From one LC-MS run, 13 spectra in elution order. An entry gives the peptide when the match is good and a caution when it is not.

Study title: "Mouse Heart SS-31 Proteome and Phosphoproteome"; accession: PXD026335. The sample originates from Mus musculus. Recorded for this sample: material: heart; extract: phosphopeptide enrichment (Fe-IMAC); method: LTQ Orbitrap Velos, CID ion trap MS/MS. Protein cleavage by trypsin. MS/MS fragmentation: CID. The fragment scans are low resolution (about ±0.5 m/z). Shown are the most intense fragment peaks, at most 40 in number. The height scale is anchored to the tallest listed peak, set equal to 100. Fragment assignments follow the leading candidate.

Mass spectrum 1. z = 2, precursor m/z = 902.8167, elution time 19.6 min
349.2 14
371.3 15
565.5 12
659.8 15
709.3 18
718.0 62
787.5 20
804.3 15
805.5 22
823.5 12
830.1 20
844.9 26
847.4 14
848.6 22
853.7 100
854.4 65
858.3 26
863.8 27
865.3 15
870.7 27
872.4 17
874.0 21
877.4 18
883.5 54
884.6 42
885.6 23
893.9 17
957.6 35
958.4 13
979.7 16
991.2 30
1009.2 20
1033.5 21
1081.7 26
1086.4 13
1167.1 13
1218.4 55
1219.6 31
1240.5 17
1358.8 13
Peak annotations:
349.2: y3 +SSR
565.5: y5 +SE
1218.4: y10
718.0: y12^2 +SE
371.3: b3 +(-17.03)-QC(+57.02)V
1240.5: b10
877.4: y8-98
1086.4: y9-17
830.1: b7 or y7-17
847.4: y7 or y14^2
853.7: precursor-98^2
893.9: precursor-18^2
1219.6: y10+i
Leading candidate: (-17.03)-QC(+57.02)VSEDQQS(+79.97)DSESSR
Match probability: 75%
Alternatives: (-17.03)-QC(+57.02)VSEDQQSDS(+79.97)ESSR (10%)
The site of the modification is ambiguous.
Protein: T-complex protein 11-like protein 2 (Tcp11l2, Q8K1H7)
Neutral mass: 1803.619 Da

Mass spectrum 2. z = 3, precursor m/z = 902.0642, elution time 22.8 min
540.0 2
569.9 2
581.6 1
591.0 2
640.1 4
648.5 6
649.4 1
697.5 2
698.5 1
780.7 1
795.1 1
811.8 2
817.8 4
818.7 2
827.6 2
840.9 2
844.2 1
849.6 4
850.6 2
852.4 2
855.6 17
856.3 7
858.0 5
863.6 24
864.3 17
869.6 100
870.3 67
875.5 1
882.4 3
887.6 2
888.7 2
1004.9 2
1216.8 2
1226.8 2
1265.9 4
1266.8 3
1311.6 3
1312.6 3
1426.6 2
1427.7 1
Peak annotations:
640.1: y10^2
697.5: y11^2 +D
1311.6: b11
1426.6: b12 +D
1265.9: b21^2
648.5: y11-98^2
1216.8: b21-98^2
869.6: precursor-98^3
1312.6: b11+i
1427.7: b12+i
Leading candidate: SHPRPAEEYEDDAERRS(+79.97)PTPER
Match probability: 40%
Alternatives: SHPRPAEEYEDDAERRSPT(+79.97)PER (15%)
The site of the modification is ambiguous.
Neutral mass: 2703.171 Da

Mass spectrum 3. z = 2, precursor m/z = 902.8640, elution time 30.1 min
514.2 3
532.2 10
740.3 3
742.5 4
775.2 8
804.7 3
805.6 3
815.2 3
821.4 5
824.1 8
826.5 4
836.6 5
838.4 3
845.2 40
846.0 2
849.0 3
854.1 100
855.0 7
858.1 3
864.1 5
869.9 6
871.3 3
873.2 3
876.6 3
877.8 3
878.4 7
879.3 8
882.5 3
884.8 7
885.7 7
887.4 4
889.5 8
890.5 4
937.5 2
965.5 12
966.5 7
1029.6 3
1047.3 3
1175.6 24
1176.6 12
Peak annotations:
821.4: y8
878.4: y9 +G
965.5: y10 +S
1175.6: y12 +PL
775.2: y16-98^2
532.2: b6-98
742.5: b8-98
854.1: precursor-98^2
1176.6: y12+i
Leading candidate: SAS(+79.97)C(+57.02)GSPLSGNTGEGTSR
Match probability: 35%
Alternatives: S(+79.97)ASC(+57.02)GSPLSGNTGEGTSR (30%); SASC(+57.02)GS(+79.97)PLSGNTGEGTSR (25%)
The site of the modification is ambiguous.
Protein: Ral guanine nucleotide dissociation stimulator-like 2 (Rgl2, Q61193)
Neutral mass: 1803.713 Da

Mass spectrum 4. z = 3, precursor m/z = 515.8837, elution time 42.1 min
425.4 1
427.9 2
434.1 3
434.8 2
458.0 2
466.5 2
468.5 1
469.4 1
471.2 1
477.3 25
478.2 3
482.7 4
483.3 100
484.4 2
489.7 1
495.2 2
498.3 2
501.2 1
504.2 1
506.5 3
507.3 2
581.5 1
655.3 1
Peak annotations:
434.1: y7^2
483.3: precursor-98^3
Leading candidate: RLEIS(+79.97)PDSS(+79.97)PER
Match probability: 80%
Alternatives: RLEIS(+79.97)PDS(+79.97)SPER (10%)
The site of the modification is ambiguous.
Protein: Plakophilin-2 (Pkp2, Q9CQ73)
Neutral mass: 1544.629 Da

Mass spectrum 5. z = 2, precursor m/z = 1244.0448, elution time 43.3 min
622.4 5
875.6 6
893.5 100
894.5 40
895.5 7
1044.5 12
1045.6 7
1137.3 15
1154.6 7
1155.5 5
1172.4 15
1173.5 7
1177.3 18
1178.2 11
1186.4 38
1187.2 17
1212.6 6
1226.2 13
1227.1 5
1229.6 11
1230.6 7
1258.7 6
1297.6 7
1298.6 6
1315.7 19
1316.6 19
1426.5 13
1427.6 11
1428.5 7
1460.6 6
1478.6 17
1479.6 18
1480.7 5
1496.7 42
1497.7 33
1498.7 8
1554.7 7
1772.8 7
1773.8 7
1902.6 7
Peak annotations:
893.5: y8
1258.7: y11 +PST(+79.97)
1315.7: y12 +G
1772.8: y17
1137.3: y22^2
1044.5: b11
1172.4: b12 +Q
1229.6: b13 +G
875.6: y8-18
1297.6: y12-18
1554.7: y14-17
1154.6: b12-18
1212.6: b13-17
1496.7: b16-98
894.5: y8+i
1045.6: b11+i
1173.5: b12+i
1230.6: b13+i
1316.6: y12+i
1497.7: b16-98+i
1773.8: y17+i
Leading candidate: VDGSNLEGGSQQGPST(+79.97)PPNTPDPR
Match probability: 45%
Alternatives: VDGSNLEGGSQQGPS(+79.97)TPPNTPDPR (25%); VDGSNLEGGSQQGPSTPPNT(+79.97)PDPR (15%)
The site of the modification is ambiguous.
Protein: Myozenin-2 (Myoz2, Q9JJW5)
Neutral mass: 2486.075 Da

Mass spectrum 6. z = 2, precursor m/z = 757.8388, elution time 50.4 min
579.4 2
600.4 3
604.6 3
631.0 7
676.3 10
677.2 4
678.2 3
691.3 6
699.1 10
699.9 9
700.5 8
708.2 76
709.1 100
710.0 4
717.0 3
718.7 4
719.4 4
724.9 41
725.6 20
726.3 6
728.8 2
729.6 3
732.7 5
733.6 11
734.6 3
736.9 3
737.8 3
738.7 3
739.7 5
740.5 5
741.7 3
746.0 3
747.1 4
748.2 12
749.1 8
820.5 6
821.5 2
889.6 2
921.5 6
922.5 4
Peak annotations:
733.6: y6
820.5: y7 +S
921.5: y8 +T
709.1: precursor-98^2
734.6: y6+i
821.5: y7+i
922.5: y8+i
Leading candidate: S(+79.97)SPELTSESLTQR
Match probability: 45%
Alternatives: SS(+79.97)PELTSESLTQR (40%)
The site of the modification is ambiguous.
Protein: Supervillin (Svil, Q8K4L3)
Neutral mass: 1513.663 Da

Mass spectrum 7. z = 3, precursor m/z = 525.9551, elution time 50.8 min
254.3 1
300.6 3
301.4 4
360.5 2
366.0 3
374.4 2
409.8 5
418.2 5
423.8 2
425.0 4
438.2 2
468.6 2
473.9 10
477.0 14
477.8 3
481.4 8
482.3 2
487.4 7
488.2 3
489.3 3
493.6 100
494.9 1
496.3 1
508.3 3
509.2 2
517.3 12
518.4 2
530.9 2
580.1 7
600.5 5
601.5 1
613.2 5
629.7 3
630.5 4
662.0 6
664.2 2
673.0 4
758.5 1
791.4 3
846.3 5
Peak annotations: no ion series assigned
Leading candidate: no peptide assigned
Neutral mass: 1574.843 Da

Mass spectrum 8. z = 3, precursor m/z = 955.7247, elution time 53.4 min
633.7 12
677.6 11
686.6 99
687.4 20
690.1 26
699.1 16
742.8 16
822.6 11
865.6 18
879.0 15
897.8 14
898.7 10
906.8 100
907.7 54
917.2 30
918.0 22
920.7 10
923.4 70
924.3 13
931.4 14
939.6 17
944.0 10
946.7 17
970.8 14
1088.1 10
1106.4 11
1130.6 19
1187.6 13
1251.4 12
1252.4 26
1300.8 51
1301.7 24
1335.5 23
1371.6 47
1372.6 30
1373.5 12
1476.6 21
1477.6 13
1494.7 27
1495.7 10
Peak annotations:
1130.6: y10
1187.6: y11 +G
1371.6: y13 +PS
686.6: y13^2
865.6: y17^2
1494.7: b13
917.2: b17^2
1300.8: b24^2
1476.6: b13-18
699.1: b13-98^2
742.8: y14^2 or b21^3
923.4: precursor-98^3
1372.6: y13+i
1477.6: b13-18+i
1495.7: b13+i
Leading candidate: SRTLS(+79.97)QS(+79.97)SESGTLPSGPPGHTM(+15.99)EVSC(+57.02)
Match probability: 10%
Alternatives: SRTLS(+79.97)QSSES(+79.97)GTLPSGPPGHTM(+15.99)EVSC(+57.02) (10%); SRTLS(+79.97)QSS(+79.97)ESGTLPSGPPGHTM(+15.99)EVSC(+57.02) (10%); SRTLSQS(+79.97)S(+79.97)ESGTLPSGPPGHTM(+15.99)EVSC(+57.02) (5%)
The site of the modification is ambiguous.
Neutral mass: 2864.152 Da

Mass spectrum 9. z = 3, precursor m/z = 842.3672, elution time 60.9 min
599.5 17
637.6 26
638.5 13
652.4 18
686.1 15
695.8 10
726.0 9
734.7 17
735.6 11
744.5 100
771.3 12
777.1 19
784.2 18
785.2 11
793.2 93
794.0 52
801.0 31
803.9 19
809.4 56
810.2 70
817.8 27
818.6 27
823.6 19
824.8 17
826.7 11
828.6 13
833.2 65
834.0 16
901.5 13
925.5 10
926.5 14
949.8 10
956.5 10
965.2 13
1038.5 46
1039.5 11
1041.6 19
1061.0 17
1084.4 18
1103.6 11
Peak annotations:
652.4: y12^2
695.8: y13^2 +S
744.5: y14^2 +P
801.0: y15^2 +L
1041.6: y20^2
925.5: b9
1038.5: b10 +L
949.8: y18^2 or b18^2
810.2: precursor-98^3
1039.5: b10+i
Leading candidate: DQEAPSPEALPSPGQES(+79.97)PDGPSPR
Match probability: 60%
Alternatives: DQEAPSPEALPSPGQESPDGPS(+79.97)PR (25%)
The site of the modification is ambiguous.
Protein: Striated muscle-specific serine/threonine-protein kinase (Speg, Q62407)
Neutral mass: 2524.080 Da

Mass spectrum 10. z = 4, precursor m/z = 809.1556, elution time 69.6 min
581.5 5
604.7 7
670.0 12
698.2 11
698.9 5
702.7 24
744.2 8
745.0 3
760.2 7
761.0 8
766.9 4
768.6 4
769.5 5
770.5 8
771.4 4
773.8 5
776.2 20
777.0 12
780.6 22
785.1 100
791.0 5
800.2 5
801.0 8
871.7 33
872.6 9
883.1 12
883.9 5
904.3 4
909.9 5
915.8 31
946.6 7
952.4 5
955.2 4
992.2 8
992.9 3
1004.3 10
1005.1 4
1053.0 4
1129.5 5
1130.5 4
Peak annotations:
946.6: y8
871.7: y16^2
955.2: y17^2 +S(+79.97)
1053.0: y19^2 +PV
702.7: y19^3
915.8: y25^3
992.2: y27^3 +TQ
1129.5: b10
698.2: b13-98^2
670.0: y19-98^3 or y18^3
883.1: y25-98^3 or y24^3
1004.3: y19-98^2 or y18^2
785.1: precursor-98^4
1130.5: b10+i
Leading candidate: YPTQPDKPTTPVS(+79.97)PSASRPSLYTGSHLLR
Match probability: 70%
Alternatives: YPTQPDKPTTPVSPSAS(+79.97)RPSLYTGSHLLR (5%); YPTQPDKPTTPVSPSASRPS(+79.97)LYTGSHLLR (5%)
The site of the modification is ambiguous.
Neutral mass: 3232.593 Da

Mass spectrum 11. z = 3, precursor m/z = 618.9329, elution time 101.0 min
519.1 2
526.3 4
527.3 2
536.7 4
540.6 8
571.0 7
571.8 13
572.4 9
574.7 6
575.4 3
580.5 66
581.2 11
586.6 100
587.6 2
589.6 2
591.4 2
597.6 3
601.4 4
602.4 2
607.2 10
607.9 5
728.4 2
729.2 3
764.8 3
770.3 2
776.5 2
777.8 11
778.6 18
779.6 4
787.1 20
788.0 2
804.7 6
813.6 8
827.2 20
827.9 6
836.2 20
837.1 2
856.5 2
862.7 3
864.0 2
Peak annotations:
607.2: y10^2
836.2: y14^2
787.1: y14-98^2
813.6: b15-98^2
586.6: precursor-98^3
Leading candidate: AISEELDHALNDM(+15.99)TS(+79.97)I
Match probability: 70%
Alternatives: AISEELDHALNDM(+15.99)T(+79.97)SI (15%)
The site of the modification is ambiguous.
Protein: Tropomyosin alpha-1 chain (Tpm1, P58771)
Neutral mass: 1853.777 Da

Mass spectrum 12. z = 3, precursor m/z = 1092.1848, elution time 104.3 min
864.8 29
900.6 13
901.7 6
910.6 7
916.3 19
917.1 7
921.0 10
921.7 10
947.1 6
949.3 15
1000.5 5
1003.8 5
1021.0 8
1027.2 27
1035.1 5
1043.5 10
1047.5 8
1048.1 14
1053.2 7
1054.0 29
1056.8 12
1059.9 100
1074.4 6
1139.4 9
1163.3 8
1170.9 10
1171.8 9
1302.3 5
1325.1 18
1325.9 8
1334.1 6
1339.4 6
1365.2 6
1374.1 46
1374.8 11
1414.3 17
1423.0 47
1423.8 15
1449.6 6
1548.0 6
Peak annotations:
900.6: y8
1056.8: y10 +GV
1170.9: y11 +N
864.8: y16^2
921.0: y17^2 +I
1423.0: y26^2
1035.1: y28^3 +EE
1053.2: b19^2
1449.6: b14-98
1139.4: b22-98^2
1374.1: y25^2 or y26-98^2
1059.9: precursor-98^3
901.7: y8+i
1171.8: y11+i
Leading candidate: ATEEPSGT(+79.97)GS(+79.97)DELIKSDQVNGVLVLSLLDK
Match probability: 25%
Alternatives: ATEEPS(+79.97)GTGS(+79.97)DELIKSDQVNGVLVLSLLDK (25%); ATEEPS(+79.97)GT(+79.97)GSDELIKSDQVNGVLVLSLLDK (15%); ATEEPSGTGS(+79.97)DELIKS(+79.97)DQVNGVLVLSLLDK (5%)
The site of the modification is ambiguous.
Neutral mass: 3273.533 Da

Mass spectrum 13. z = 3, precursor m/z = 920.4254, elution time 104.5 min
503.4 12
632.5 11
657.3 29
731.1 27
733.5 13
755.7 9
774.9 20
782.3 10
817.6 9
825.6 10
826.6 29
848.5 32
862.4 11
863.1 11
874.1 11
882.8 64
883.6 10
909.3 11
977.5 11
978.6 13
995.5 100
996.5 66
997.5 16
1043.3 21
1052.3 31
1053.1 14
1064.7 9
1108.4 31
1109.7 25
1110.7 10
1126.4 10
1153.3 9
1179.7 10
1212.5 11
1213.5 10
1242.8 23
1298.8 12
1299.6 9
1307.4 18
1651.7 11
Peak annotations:
503.4: y4
632.5: y5 +E
733.5: y6 +T
848.5: y7 +D
995.5: y8 +F
1108.4: y9 +I
1179.7: y10 +A
731.1: y13^2 +PIA
774.9: y14^2 +S
1052.3: y19^2
1109.7: y20^2 +D
1153.3: y21^2 +S
657.3: b6
1212.5: b11
755.7: b14^2 +SPI
1651.7: b16 +AA
826.6: b16^2
1064.7: b20^2
1242.8: b23^2 +ENL
1307.4: b24^2 +E
977.5: y8-18
1043.3: y19-18^2
817.6: b16-18^2
874.1: b17-18^2 or y16-17^2
882.8: y16^2 or b17^2
978.6: y8-17 or b9-18
1213.5: b11+i
Leading candidate: SS(+79.97)SLSDPLEESSPIAAIFDTENLEK
Match probability: 40%
Alternatives: SSS(+79.97)LSDPLEESSPIAAIFDTENLEK (35%); S(+79.97)SSLSDPLEESSPIAAIFDTENLEK (10%); SSSLS(+79.97)DPLEESSPIAAIFDTENLEK (10%)
The site of the modification is ambiguous.
Protein: Desmoplakin (Dsp, E9Q557)
Neutral mass: 2758.254 Da